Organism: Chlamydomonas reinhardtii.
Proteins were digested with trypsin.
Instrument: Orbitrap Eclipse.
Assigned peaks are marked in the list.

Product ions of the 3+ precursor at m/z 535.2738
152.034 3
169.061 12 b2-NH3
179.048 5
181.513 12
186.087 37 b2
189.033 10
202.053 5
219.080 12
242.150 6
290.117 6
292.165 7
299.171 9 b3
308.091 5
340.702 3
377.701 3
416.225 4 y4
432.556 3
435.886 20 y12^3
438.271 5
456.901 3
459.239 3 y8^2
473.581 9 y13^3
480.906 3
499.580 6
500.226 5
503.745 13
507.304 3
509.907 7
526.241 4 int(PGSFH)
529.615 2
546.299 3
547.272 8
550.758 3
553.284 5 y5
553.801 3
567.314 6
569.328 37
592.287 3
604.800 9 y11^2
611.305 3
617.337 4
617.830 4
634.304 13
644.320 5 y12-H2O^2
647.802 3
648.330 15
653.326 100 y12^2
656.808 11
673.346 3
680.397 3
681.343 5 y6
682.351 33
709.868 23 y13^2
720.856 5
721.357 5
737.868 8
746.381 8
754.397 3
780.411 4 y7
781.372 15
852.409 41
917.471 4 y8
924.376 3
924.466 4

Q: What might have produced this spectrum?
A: {"GQLPGSFHVQHGPSR": "99%"}
Another precursor seems to contribute: YKEMQDELEYKK [z=3] - 292.165 b2; 438.271 y3; 567.314 y4; 680.397 y5; 924.376 b7; 924.466 y7